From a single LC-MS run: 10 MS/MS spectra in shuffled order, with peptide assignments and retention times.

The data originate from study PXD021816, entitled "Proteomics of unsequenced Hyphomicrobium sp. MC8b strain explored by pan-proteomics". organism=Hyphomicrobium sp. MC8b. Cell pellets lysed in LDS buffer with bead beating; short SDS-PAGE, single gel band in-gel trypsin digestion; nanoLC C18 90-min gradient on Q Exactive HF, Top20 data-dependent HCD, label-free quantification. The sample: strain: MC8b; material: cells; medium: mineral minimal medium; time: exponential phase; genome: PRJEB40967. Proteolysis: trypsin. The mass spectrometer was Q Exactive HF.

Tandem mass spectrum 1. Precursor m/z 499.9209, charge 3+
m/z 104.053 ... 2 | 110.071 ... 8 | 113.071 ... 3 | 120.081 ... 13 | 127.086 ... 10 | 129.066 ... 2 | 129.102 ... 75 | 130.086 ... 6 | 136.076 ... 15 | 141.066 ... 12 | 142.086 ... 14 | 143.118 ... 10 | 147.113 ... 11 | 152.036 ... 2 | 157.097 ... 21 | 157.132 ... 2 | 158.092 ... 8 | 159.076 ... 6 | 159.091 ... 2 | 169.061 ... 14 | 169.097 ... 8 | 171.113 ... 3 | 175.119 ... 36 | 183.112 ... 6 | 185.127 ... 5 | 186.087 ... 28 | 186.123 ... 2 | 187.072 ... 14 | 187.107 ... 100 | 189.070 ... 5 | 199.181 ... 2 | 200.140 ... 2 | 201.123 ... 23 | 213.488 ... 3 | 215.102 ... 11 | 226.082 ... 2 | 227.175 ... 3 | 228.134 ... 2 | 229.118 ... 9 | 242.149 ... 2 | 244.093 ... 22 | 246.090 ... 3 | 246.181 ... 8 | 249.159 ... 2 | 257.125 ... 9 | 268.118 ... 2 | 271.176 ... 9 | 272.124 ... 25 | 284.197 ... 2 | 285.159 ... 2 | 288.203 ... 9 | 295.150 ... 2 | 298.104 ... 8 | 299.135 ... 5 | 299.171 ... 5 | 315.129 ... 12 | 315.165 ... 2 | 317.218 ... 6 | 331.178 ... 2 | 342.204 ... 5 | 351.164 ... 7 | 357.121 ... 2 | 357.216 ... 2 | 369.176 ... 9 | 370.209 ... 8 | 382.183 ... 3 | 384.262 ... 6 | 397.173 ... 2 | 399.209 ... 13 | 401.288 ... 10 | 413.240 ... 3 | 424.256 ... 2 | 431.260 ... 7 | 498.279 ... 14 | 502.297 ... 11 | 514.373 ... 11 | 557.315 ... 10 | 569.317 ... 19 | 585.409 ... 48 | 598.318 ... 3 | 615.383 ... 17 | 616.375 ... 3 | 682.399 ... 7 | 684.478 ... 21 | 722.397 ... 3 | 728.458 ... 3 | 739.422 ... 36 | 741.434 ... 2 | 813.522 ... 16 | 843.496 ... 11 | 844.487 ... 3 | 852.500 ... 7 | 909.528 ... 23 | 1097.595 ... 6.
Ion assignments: 175.119 is y1 | 399.209 is y3 | 498.279 is y4 | 569.317 is y5 | 285.159 is y5 2+ | 682.399 is y6 | 739.422 is y7 | 370.209 is y7 2+ | 852.500 is y8 | 909.528 is y9 | 1097.595 is y11 | 215.102 is b2 | 272.124 is b3 | 158.092 is y1-NH3 | 295.150 is y2-NH3 | 382.183 is y3-NH3 | 722.397 is y7-NH3 | 187.107 is a2 | 226.082 is GEG-H2O internal | 228.134 is GLG internal | 242.149 is GLA internal | 244.093 is GEG internal | 246.090 is GMG internal | 284.197 is LGL internal | 104.053 is imm(M) | 110.071 is imm(H)
Match: DVGEGMGLGLAVSHR
Confidence: very strong, 99%
Probably mixed in: GVDILANAVK (2+), giving 147.113 is y1 | 157.097 is b2 | 246.181 is y2 | 317.218 is y3 | 431.260 is y4 | 502.297 is y5 | 615.383 is y6 | 843.496 is y8
Eluted at 55.0 min

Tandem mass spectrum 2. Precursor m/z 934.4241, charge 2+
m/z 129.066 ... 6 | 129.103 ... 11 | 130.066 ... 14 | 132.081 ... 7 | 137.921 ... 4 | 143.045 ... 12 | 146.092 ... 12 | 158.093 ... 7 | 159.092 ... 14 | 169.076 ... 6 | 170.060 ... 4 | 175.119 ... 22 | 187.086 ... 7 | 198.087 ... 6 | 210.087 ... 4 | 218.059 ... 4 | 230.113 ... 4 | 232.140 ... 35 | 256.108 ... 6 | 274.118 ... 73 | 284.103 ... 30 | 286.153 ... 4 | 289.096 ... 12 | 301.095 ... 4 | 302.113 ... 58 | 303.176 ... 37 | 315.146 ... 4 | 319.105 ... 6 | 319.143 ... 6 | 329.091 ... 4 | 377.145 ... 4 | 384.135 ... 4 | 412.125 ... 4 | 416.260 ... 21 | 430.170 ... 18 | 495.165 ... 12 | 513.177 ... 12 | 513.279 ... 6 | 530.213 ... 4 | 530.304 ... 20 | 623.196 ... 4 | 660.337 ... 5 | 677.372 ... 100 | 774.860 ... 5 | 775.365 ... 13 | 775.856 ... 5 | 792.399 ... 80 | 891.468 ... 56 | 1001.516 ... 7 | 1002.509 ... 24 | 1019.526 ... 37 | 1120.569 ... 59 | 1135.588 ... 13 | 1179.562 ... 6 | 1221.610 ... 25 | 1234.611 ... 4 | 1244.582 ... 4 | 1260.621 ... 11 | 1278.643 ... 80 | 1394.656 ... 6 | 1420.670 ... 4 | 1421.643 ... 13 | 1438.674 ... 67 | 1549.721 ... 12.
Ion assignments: 175.119 is y1 | 232.140 is y2 | 303.176 is y3 | 416.260 is y4 | 530.304 is y5 | 677.372 is y6 | 792.399 is y7 | 891.468 is y8 | 1019.526 is y9 | 1120.569 is y10 | 1221.610 is y11 | 1278.643 is y12 | 1438.674 is y13 | 302.113 is b2 | 430.170 is b3 | 158.093 is y1-NH3 | 286.153 is y3-NH3 | 513.279 is y5-NH3 | 775.365 is y7-NH3 | 1001.516 is y9-H2O | 1260.621 is y12-H2O | 1420.670 is y13-H2O | 1421.643 is y13-NH3 | 774.860 is y14-H2O 2+ | 284.103 is b2-H2O | 274.118 is a2 | 129.066 is AG internal | 218.059 is C[Carbamidomethyl]G internal | 230.113 is TQ internal | 289.096 is QC[Carbamidomethyl] internal | 301.095 is C[Carbamidomethyl]GT-H2O internal | 315.146 is WQ internal | 319.105 is C[Carbamidomethyl]GT internal | 377.145 is DFN internal | 159.092 is imm(W)
Match: DWQC[Carbamidomethyl]GTTQVDFNLAGR
Confidence: very strong, 99%
Eluted at 72.8 min

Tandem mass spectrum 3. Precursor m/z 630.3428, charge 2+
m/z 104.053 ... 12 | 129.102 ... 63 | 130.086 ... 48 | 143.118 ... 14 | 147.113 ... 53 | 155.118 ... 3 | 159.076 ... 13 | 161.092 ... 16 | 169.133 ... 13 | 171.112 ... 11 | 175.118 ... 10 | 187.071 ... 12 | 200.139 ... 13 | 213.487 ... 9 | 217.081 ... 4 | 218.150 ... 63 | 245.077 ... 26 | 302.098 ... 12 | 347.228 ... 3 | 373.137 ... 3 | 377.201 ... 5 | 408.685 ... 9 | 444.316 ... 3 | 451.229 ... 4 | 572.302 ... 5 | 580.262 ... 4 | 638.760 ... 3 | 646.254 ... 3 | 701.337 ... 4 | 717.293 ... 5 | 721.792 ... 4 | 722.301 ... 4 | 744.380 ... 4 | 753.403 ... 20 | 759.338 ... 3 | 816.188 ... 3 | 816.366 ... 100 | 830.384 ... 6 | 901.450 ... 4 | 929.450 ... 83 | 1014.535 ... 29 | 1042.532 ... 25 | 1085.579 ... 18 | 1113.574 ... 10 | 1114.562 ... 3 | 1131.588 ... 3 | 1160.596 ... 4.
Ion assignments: 147.113 is y1 | 218.150 is y2 | 444.316 is y4 | 1160.596 is y10 | 171.112 is b2 | 701.337 is b6 | 816.366 is b7 | 408.685 is b7 2+ | 929.450 is b8 | 1042.532 is b9 | 1113.574 is b10 | 129.102 is y1-H2O | 130.086 is y1-NH3 | 200.139 is y2-H2O | 143.118 is a2 | 901.450 is a8 | 1014.535 is a9 | 1085.579 is a10 | 104.053 is imm(M)
Match: VAMQRDDLIAK
Confidence: very strong, 98%
Eluted at 27.8 min

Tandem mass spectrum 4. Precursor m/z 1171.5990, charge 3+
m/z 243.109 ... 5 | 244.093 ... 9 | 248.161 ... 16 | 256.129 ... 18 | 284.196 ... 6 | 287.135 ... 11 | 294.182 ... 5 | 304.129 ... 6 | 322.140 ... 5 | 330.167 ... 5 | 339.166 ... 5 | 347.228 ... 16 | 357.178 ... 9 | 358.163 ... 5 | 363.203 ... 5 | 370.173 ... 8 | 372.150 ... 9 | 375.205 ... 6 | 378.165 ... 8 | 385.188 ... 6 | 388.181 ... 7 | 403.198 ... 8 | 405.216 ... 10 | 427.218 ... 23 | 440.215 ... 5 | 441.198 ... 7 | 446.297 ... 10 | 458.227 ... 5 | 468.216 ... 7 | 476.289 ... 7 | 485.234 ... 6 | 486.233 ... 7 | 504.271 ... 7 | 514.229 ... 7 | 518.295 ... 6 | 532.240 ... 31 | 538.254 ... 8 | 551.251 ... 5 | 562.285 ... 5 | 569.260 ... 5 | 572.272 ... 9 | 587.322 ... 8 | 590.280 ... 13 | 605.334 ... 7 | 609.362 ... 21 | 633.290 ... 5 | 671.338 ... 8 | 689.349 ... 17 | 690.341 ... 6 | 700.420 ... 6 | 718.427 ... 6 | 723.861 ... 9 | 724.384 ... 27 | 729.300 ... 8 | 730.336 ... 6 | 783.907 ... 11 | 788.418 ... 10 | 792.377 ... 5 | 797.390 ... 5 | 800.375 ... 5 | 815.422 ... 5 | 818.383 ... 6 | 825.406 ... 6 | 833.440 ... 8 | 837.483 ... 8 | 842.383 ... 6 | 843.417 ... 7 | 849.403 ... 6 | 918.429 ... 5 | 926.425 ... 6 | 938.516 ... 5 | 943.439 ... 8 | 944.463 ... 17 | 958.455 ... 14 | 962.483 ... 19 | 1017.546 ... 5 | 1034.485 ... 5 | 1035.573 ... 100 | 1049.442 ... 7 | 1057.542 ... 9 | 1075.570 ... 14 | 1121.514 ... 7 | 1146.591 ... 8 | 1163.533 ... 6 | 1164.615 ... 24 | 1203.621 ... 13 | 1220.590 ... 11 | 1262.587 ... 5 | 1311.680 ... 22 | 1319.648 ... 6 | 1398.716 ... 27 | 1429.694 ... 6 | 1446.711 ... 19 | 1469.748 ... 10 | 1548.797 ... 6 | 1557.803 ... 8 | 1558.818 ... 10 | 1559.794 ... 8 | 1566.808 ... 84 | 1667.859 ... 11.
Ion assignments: 248.161 is y2 | 347.228 is y3 | 446.297 is y4 | 609.362 is y5 | 724.384 is y6 | 938.516 is y8 | 1035.573 is y9 | 518.295 is y9 2+ | 1164.615 is y10 | 1311.680 is y11 | 1398.716 is y12 | 1469.748 is y13 | 1566.808 is y14 | 783.907 is y14 2+ | 1667.859 is y15 | 284.196 is b3 | 605.334 is b6 | 833.440 is b8 | 962.483 is b9 | 1075.570 is b10 | 1203.621 is b11 | 1446.711 is b13 | 1559.794 is b14 | 1146.591 is y10-H2O | 1548.797 is y14-H2O | 587.322 is b6-H2O | 815.422 is b8-H2O | 944.463 is b9-H2O | 1429.694 is b13-NH3 | 243.109 is QN internal | 244.093 is NE internal | 256.129 is PAS internal | 287.135 is TGGA internal | 304.129 is GYT-H2O internal | 322.140 is GYT internal | 330.167 is TLD internal | 339.166 is NEI-H2O internal | 357.178 is NEI internal | 358.163 is LDE internal | 372.150 is QNE internal | 378.165 is DYV internal | 403.198 is PASF internal | 427.218 is PTID internal | 458.227 is NEIT internal | 485.234 is EIQN internal | 532.240 is PASFE internal | 590.280 is PTIDY internal | 689.349 is PTIDYV internal
Match: LAVGYTLDEIQNEITGGATPASFEPTIDYVVTK
Confidence: very strong, 99%
Eluted at 87.8 min

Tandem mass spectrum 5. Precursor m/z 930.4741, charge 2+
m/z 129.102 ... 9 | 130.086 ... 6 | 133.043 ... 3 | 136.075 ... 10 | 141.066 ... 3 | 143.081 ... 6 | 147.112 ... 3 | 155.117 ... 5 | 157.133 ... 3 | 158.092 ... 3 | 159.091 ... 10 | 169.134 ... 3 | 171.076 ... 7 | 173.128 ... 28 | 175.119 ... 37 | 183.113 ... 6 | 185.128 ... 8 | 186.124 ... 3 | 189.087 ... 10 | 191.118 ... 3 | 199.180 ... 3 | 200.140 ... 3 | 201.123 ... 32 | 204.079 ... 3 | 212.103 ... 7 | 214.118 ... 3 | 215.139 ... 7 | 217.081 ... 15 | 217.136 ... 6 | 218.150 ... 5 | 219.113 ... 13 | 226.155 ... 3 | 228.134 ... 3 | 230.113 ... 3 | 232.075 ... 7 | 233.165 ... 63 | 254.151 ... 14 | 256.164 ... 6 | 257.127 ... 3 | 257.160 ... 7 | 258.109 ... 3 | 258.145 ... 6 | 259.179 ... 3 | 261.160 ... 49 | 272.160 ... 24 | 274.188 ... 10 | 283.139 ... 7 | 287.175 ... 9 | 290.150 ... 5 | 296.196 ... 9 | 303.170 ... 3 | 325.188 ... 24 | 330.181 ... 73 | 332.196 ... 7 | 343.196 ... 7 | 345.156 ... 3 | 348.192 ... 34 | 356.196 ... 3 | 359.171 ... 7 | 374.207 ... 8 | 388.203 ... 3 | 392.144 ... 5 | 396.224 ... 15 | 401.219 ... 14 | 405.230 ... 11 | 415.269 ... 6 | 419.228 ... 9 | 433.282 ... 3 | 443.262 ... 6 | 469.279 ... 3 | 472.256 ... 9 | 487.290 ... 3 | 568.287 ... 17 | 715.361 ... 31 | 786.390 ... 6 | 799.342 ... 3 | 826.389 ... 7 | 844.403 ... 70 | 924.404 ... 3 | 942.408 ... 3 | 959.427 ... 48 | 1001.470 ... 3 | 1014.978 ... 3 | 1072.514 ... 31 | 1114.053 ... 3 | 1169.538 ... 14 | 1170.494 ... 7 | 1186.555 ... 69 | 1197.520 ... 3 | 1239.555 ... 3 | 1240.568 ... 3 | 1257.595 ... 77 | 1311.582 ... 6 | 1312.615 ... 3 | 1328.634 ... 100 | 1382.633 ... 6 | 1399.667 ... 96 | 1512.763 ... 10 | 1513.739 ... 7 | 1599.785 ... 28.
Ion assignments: 175.119 is y1 | 274.188 is y2 | 405.230 is y3 | 568.287 is y4 | 715.361 is y5 | 844.403 is y6 | 959.427 is y7 | 1072.514 is y8 | 1186.555 is y9 | 1257.595 is y10 | 1328.634 is y11 | 1399.667 is y12 | 1512.763 is y13 | 1599.785 is y14 | 261.160 is b2 | 348.192 is b3 | 158.092 is y1-NH3 | 257.160 is y2-NH3 | 388.203 is y3-NH3 | 826.389 is y6-H2O | 942.408 is y7-NH3 | 1169.538 is y9-NH3 | 1240.568 is y10-NH3 | 1382.633 is y12-NH3 | 330.181 is b3-H2O | 443.262 is b4-H2O | 233.165 is a2 | 143.081 is AA internal | 157.133 is IA-CO internal | 173.128 is LS-CO internal | 183.113 is LS-H2O internal | 185.128 is IA internal | 200.140 is NL-CO internal | 201.123 is LS internal | 214.118 is AAA internal | 228.134 is NL internal | 254.151 is SIA-H2O internal | 256.164 is IAA internal | 257.127 is AAN internal | 272.160 is SIA internal | 343.196 is SIAA internal | 392.144 is DEF internal | 136.075 is imm(Y)
Match: FLSIAAANLDEFYMVR
Confidence: very strong, 99%
Eluted at 84.2 min

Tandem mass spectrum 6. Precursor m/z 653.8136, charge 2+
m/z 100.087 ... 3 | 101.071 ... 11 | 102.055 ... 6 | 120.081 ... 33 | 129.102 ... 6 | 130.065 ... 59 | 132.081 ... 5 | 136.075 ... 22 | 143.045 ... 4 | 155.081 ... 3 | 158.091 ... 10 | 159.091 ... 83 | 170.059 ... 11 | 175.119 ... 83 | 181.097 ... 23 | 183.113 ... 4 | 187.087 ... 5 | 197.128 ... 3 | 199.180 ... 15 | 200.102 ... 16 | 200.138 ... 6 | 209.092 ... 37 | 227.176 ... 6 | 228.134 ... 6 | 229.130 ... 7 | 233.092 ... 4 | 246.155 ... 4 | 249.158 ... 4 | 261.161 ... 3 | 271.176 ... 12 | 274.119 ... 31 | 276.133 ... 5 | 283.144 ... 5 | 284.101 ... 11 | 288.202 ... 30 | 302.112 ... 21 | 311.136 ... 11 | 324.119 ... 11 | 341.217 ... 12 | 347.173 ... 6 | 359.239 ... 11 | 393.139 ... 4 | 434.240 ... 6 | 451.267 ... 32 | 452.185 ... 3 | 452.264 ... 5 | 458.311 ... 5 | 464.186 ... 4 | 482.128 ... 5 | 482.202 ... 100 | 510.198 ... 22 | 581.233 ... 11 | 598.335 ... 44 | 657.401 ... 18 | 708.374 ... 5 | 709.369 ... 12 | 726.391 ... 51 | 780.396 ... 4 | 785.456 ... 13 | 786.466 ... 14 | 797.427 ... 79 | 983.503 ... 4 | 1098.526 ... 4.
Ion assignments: 175.119 is y1 | 288.202 is y2 | 451.267 is y3 | 598.335 is y4 | 726.391 is y5 | 797.427 is y6 | 983.503 is y7 | 1098.526 is y8 | 209.092 is b2 | 324.119 is b3 | 510.198 is b4 | 581.233 is b5 | 158.091 is y1-NH3 | 271.176 is y2-NH3 | 434.240 is y3-NH3 | 709.369 is y5-NH3 | 780.396 is y6-NH3 | 181.097 is a2 | 482.202 is a4 | 200.102 is AQ internal | 274.119 is DW-CO internal | 276.133 is QF internal | 283.144 is FY-CO internal | 302.112 is DW internal | 311.136 is FY internal | 347.173 is AQF internal | 101.071 is imm(Q) | 120.081 is imm(F) | 136.075 is imm(Y) | 159.091 is imm(W)
Match: [Gln->pyro-Glu]-QPDWAQFYLR
Confidence: very strong, 99%
Probably mixed in: ILNIFEGAAEIQAQVIAR (3+), giving 227.176 is b2 | 246.155 is y2 | 341.217 is b3 | 359.239 is y3 | 657.401 is y6 | 785.456 is y7
Eluted at 87.0 min

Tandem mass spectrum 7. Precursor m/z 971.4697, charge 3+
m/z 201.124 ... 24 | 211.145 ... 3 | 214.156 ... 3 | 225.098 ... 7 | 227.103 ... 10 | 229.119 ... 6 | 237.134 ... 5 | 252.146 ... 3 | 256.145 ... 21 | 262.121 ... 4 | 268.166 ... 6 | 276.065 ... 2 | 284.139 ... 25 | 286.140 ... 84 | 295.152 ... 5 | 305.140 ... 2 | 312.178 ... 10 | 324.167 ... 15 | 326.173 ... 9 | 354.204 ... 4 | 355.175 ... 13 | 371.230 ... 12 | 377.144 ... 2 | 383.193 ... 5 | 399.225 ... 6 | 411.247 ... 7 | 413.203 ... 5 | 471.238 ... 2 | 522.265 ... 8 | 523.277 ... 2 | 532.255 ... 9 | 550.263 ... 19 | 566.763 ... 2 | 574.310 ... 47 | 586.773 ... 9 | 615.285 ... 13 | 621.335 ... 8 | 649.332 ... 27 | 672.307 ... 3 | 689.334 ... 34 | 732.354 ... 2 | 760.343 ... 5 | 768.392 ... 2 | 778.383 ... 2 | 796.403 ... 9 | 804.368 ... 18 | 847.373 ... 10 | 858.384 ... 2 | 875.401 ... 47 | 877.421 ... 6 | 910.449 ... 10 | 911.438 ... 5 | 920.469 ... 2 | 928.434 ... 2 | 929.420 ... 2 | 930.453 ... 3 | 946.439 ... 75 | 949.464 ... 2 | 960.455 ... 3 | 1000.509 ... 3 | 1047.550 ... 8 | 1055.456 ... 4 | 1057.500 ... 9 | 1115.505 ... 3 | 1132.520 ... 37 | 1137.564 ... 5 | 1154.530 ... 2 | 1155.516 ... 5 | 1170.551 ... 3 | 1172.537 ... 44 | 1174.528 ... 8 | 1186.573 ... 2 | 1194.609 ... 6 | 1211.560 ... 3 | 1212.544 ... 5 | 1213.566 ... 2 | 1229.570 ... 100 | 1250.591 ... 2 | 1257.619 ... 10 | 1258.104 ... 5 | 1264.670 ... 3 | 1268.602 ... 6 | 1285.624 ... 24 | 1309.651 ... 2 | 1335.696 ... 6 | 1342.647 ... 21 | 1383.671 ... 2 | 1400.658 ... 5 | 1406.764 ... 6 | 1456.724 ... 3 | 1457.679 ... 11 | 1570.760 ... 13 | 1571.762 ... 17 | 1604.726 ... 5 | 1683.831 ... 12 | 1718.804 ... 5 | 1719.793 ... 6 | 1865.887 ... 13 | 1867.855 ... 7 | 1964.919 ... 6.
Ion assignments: 312.178 is y2 | 411.247 is y3 | 574.310 is y4 | 689.334 is y5 | 804.368 is y6 | 875.401 is y7 | 946.439 is y8 | 1132.520 is y9 | 566.763 is y9 2+ | 1229.570 is y10 | 615.285 is y10 2+ | 1342.647 is y11 | 1457.679 is y12 | 1604.726 is y13 | 1718.804 is y14 | 1865.887 is y15 | 1964.919 is y16 | 1257.619 is y21 2+ | 286.140 is b3 | 399.225 is b4 | 1047.550 is b10 | 1194.609 is b11 | 1570.760 is b14 | 1683.831 is b15 | 295.152 is y2-NH3 | 672.307 is y5-NH3 | 858.384 is y7-NH3 | 928.434 is y8-H2O | 929.420 is y8-NH3 | 1115.505 is y9-NH3 | 1211.560 is y10-H2O | 1212.544 is y10-NH3 | 930.453 is b9-H2O | 371.230 is a4 | 201.124 is LD-CO internal | 211.145 is IP internal | 225.098 is SH internal | 227.103 is PE internal | 229.119 is LD internal | 237.134 is HV internal | 256.145 is PW-CO internal | 262.121 is FN internal | 284.139 is PW internal | 324.167 is VSH internal | 326.173 is DIP internal | 355.175 is PWA internal | 377.144 is NFD internal | 413.203 is PEVS internal | 471.238 is SHVF internal | 550.263 is PEVSH internal | 649.332 is PEVSHV internal | 1571.762 is b14 iso1 | 1719.793 is y14 iso1
Match: GLDIPEVSHVFNFDLPWAADDYVHR
Confidence: very strong, 99%
Eluted at 84.1 min

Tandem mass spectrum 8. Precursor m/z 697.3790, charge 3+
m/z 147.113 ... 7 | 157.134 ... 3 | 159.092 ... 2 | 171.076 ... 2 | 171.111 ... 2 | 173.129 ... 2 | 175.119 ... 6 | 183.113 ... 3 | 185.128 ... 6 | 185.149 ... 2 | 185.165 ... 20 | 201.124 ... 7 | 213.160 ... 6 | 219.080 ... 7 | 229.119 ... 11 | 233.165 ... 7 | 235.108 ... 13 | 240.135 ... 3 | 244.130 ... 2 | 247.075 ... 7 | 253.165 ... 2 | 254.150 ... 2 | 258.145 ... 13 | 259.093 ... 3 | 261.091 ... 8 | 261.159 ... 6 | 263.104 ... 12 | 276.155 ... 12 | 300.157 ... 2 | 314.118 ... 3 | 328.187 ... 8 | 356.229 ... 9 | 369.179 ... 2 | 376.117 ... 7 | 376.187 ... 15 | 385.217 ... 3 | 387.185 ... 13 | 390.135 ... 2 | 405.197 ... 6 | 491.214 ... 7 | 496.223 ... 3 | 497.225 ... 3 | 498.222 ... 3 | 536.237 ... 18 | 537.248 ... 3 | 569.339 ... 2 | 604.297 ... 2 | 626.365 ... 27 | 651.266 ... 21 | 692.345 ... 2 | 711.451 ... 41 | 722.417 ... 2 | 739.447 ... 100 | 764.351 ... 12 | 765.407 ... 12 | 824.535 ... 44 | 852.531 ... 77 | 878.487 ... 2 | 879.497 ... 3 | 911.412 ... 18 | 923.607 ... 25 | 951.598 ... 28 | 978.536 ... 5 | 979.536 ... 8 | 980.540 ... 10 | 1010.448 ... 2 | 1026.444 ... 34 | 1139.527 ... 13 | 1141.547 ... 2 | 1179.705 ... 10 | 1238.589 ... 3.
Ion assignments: 147.113 is y1 | 276.155 is y2 | 405.197 is y3 | 536.237 is y4 | 651.266 is y5 | 764.351 is y6 | 911.412 is y7 | 1026.444 is y8 | 1139.527 is y9 | 1238.589 is y10 | 385.217 is b3 | 569.339 is b5 | 626.365 is b6 | 739.447 is b7 | 852.531 is b8 | 951.598 is b9 | 1179.705 is b11 | 258.145 is y2-H2O | 387.185 is y3-H2O | 253.165 is b2-NH3 | 722.417 is b7-NH3 | 711.451 is a7 | 824.535 is a8 | 923.607 is a9 | 157.134 is LA-CO internal | 171.111 is GL internal | 185.128 is LA internal | 185.165 is IV-CO internal | 201.124 is DL-CO internal | 213.160 is IV internal | 219.080 is DM-CO internal | 229.119 is DL internal | 233.165 is FI-CO internal | 235.108 is DF-CO internal | 247.075 is DM internal | 259.093 is EE internal | 261.091 is ME internal | 261.159 is FI internal | 263.104 is DF internal | 300.157 is DLA internal | 328.187 is VID internal | 376.117 is DME internal | 376.187 is IDF internal | 390.135 is MEE internal | 491.214 is DFID internal
Match: LRDLAGLIVIDFIDMEEK
Confidence: very strong, 99%
Eluted at 87.6 min

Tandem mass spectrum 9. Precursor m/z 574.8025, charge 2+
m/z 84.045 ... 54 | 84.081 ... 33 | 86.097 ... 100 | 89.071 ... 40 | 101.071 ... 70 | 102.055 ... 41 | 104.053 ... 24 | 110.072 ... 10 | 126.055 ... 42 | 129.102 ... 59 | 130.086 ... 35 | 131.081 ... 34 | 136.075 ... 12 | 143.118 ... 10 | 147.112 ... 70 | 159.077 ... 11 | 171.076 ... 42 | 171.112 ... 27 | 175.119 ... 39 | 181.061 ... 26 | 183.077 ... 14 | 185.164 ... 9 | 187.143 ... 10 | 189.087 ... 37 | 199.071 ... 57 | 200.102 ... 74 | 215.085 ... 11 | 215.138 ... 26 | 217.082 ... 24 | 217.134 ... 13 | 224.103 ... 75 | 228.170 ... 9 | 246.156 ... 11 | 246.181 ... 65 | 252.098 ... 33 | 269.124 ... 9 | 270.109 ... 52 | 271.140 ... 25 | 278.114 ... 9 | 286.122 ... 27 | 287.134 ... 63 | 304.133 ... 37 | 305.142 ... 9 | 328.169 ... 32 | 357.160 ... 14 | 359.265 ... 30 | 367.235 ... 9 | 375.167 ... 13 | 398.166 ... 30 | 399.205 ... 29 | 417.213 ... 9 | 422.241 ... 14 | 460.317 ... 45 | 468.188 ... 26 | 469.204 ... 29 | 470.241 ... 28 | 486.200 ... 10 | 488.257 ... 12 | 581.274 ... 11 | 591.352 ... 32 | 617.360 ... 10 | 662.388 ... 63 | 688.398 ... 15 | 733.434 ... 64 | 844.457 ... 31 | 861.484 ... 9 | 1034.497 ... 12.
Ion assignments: 147.112 is y1 | 246.181 is y2 | 359.265 is y3 | 460.317 is y4 | 591.352 is y5 | 662.388 is y6 | 733.434 is y7 | 861.484 is y8 | 217.082 is b2 | 129.102 is y1-H2O | 130.086 is y1-NH3 | 228.170 is y2-H2O | 844.457 is y8-NH3 | 422.241 is y8-H2O 2+ | 199.071 is b2-H2O | 270.109 is b3-H2O | 398.166 is b4-H2O | 469.204 is b5-H2O | 102.055 is a1 | 189.087 is a2 | 131.081 is SA-CO internal | 159.077 is SA internal | 187.143 is TL-CO internal | 200.102 is AQ internal | 215.138 is TL internal | 269.124 is SAQ-H2O internal | 271.140 is AQA internal | 286.122 is AMT-H2O internal | 287.134 is SAQ internal | 304.133 is AMT internal | 375.167 is AAMT internal | 417.213 is AMTL internal | 84.045 is imm(E-H2O) | 84.081 is imm(K-NH3) | 86.097 is imm(L/I) | 101.071 is imm(Q) | 104.053 is imm(M)
Match: ESAQAAMTLVK
Confidence: very strong, 99%
Eluted at 41.7 min

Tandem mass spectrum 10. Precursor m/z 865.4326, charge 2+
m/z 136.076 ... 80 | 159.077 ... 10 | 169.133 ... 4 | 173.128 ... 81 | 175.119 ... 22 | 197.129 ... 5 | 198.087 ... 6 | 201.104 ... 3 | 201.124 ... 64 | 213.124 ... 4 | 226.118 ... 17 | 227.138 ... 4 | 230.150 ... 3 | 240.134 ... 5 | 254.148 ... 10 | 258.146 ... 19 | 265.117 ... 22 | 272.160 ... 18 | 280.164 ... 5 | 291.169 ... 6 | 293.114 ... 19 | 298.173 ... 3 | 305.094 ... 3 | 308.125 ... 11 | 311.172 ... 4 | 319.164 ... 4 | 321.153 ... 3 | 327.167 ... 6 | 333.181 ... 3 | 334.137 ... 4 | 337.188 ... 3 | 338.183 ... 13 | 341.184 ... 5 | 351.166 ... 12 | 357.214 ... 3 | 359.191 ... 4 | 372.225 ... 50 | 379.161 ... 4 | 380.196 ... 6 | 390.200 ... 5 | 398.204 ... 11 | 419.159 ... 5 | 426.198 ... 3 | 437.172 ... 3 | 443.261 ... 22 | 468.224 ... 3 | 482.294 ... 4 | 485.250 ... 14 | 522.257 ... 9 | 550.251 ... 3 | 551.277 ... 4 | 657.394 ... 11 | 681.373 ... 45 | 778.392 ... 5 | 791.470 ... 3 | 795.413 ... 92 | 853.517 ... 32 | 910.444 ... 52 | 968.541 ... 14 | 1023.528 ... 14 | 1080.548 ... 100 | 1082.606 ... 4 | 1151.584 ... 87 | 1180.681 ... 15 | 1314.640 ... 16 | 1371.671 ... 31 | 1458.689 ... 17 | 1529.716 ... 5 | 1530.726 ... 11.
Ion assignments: 175.119 is y1 | 338.183 is y2 | 485.250 is y3 | 681.373 is y5 | 795.413 is y6 | 910.444 is y7 | 1023.528 is y8 | 1080.548 is y9 | 1151.584 is y10 | 1314.640 is y11 | 1371.671 is y12 | 1458.689 is y13 | 1529.716 is y14 | 201.124 is b2 | 272.160 is b3 | 359.191 is b4 | 321.153 is y2-NH3 | 468.224 is y3-NH3 | 778.392 is y6-NH3 | 254.148 is b3-H2O | 341.184 is b4-H2O | 398.204 is b5-H2O | 173.128 is a2 | 159.077 is AS internal | 169.133 is PV-CO internal | 197.129 is PV internal | 308.125 is SGY internal | 311.172 is NPV internal | 379.161 is ASGY internal | 426.198 is DNPV internal | 136.076 is imm(Y)
Match: SLASGYAGIDNPVFYR
Confidence: very strong, 99%
Eluted at 71.8 min